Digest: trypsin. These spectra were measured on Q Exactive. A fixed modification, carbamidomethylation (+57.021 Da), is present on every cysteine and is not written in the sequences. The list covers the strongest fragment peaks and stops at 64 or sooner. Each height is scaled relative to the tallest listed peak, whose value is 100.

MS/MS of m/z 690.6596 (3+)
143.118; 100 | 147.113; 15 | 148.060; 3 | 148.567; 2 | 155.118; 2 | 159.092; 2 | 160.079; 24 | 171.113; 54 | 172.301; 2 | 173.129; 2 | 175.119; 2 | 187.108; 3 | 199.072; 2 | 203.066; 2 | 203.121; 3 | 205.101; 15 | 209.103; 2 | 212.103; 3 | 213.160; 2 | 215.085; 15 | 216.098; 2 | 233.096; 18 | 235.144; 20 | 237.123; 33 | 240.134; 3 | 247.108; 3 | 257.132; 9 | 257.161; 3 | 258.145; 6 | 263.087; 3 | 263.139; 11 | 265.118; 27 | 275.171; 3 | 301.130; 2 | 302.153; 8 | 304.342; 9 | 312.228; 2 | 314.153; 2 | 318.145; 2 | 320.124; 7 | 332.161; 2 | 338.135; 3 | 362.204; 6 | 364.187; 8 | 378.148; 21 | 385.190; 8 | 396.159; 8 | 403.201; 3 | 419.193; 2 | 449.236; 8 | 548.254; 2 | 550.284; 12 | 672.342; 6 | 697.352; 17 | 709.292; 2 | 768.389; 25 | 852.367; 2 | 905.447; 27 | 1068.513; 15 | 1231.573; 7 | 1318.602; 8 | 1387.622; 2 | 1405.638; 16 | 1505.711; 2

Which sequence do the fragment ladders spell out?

The precursor ion (m/z 690.6596, charge 3+) has a neutral mass of 2068.957 Da.

y ladder, starting at 19.018 for water plus a proton, read from the C-terminus:
y1 147.113: +128.095 = K
y2 275.171: +128.058 = Q
y3 362.204: +87.033 = S
y4 449.236: +87.032 = S
y5 550.284: +101.048 = T
y6 697.352: +147.068 = F
y7 768.389: +71.037 = A
y8 905.447: +137.058 = H
y9 1068.513: +163.066 = Y
y10 1231.573: +163.060 = Y
y11 1318.602: +87.029 = S
y12 1405.638: +87.036 = S
Last y -> MH+ (whole peptide): 664.33 = a gap (residues unknown)

b ladder as read from the N-terminus, with a proton (1.007) as the base:
b2 171.113: +170.106 = possibly A + V, or G + L/I (order not shown)
b3 302.153: +131.040 = M
b4 403.201: +101.048 = T

b 403.201 plus y 1405.638 differs from the neutral mass plus two protons by 262.13 = possibly V + Y (order not shown)

The steps fix [gap 170.106]MT[gap 262.13]SSYYHAFTSSQK, where a mass stands for residues that they leave open.

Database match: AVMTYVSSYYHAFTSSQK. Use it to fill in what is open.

AV weighs 170.106, for the gap of 170.106.
YV weighs 262.132, for the gap of 262.13.
The whole peptide comes to 2068.956 Da, against 2068.957 measured.

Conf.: confident
Marked peaks:
| m/z | ion |
|---|---|
| 147.113 | y(1) |
| 275.171 | y(2) |
| 362.204 | y(3) |
| 449.236 | y(4) |
| 550.284 | y(5) |
| 697.352 | y(6) |
| 768.389 | y(7) |
| 905.447 | y(8) |
| 1068.513 | y(9) |
| 1231.573 | y(10) |
| 1318.602 | y(11) |
| 1405.638 | y(12) |
| 171.113 | b(2) |
| 302.153 | b(3) |
| 403.201 | b(4) |
| 257.161 | y(2)-H2O |
| 258.145 | y(2)-NH3 |
| 1387.622 | y(12)-H2O |
| 385.190 | b(4)-H2O |
| 548.254 | b(5)-H2O |
| 143.118 | a(2) |
| 187.108 | internal-VS |
| 205.101 | internal-MT-CO |
| 209.103 | internal-HA |
| 215.085 | internal-MT-H2O |
| 216.098 | internal-SQ |
| 233.096 | internal-MT |
| 235.144 | internal-YV-CO |
| 237.123 | internal-TY-CO |
| 247.108 | internal-TY-H2O |
| 263.139 | internal-YV |
| 265.118 | internal-TY |
| 301.130 | internal-YH |
| 314.153 | internal-VMT-H2O |
| 320.124 | internal-SSY-H2O |
| 332.161 | internal-VMT |
| 338.135 | internal-SSY |
| 364.187 | internal-TYV |
| 378.148 | internal-MTY-H2O |
| 396.159 | internal-MTY |